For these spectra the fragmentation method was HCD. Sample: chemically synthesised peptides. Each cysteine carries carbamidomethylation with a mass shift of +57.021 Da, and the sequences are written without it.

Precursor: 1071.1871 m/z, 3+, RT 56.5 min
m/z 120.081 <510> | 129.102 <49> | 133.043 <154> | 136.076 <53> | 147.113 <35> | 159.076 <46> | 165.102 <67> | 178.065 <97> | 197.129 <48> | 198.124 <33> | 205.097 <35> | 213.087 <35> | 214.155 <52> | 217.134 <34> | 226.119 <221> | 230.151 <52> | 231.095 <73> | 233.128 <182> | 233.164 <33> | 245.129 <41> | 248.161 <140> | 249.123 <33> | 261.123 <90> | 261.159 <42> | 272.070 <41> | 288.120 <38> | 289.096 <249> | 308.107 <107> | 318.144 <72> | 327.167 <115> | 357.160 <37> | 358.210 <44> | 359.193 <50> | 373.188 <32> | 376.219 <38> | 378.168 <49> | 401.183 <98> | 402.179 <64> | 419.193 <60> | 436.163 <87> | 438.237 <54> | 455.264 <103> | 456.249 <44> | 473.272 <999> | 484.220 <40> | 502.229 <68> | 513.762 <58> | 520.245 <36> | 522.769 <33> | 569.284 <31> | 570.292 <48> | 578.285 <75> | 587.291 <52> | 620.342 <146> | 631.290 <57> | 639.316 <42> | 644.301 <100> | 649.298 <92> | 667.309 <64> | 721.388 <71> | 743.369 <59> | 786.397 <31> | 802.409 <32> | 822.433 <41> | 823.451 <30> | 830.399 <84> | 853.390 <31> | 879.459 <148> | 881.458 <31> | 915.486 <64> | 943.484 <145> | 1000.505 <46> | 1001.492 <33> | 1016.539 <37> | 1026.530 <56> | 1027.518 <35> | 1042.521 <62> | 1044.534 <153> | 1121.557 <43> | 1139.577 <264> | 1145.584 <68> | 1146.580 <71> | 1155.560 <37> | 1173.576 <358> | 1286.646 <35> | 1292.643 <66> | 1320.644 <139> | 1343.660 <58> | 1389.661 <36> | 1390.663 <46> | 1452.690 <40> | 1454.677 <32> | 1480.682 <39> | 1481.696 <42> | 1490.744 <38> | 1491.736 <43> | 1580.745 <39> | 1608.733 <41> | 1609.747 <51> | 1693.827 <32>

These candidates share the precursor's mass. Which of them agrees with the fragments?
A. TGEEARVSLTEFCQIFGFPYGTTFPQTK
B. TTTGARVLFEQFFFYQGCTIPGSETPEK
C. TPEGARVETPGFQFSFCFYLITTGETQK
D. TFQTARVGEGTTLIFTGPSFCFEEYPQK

A
Per candidate, the matched b and y ions number 28 for A, 3 for B, 2 for C and 2 for D.

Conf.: 99%
Ions assigned:
* 120.081 = F immonium
* 129.102 = y1-H2O+
* 133.043 = C(cam) immonium
* 136.076 = Y immonium
* 147.113 = y1+
* 159.076 = b2+
* 198.124 = int PQ-CO
* 205.097 = int FG
* 217.134 = int FP-CO
* 226.119 = int PQ
* 230.151 = y2-H2O+
* 233.128 = int PY-CO
* 233.164 = int IF-CO
* 245.129 = int FP
* 248.161 = y2+
* 249.123 = int TF
* 261.123 = int PY
* 261.159 = int IF
* 288.120 = b3+
* 289.096 = int CQ
* 308.107 = int FC
* 318.144 = int PYG
* 327.167 = int PQT
* 358.210 = y3-H2O+
* 359.193 = y3-NH3+
* 373.188 = int FPQ
* 376.219 = y3+
* 378.168 = int TEF
* 402.179 = int CQI
* 419.193 = int PYGT
* 436.163 = int FCQ
* 455.264 = y4-H2O+
* 456.249 = y4-NH3+
* 473.272 = y4+
* 513.762 = b10-H2O++
* 522.769 = b10++
* 570.292 = y10++
* 578.285 = b11-H2O++
* 587.291 = b11++
* 620.342 = y5+
* 644.301 = b6+
* 667.309 = int PYGTTF
* 721.388 = y6+
* 743.369 = b7+
* 802.409 = y14++
* 822.433 = y7+
* 830.399 = b8+
* 879.459 = y8+
* 915.486 = a9+
* 943.484 = b9+
* 1016.539 = a10+
* 1026.530 = b10-H2O+
* 1027.518 = b10-NH3+
* 1042.521 = y9+
* 1044.534 = b10+
* 1121.557 = y10-H2O+
* 1139.577 = y10+
* 1145.584 = a11+
* 1146.580 = a11+ isotope
* 1155.560 = b11-H2O+
* 1173.576 = b11+
* 1286.646 = y11+
* 1292.643 = a12+
* 1320.644 = b12+
* 1343.660 = y12+
* 1480.682 = b13+
* 1481.696 = b13+ isotope
* 1490.744 = y13+
* 1491.736 = y13+ isotope
* 1580.745 = a14+
* 1608.733 = b14+
* 1609.747 = b14+ isotope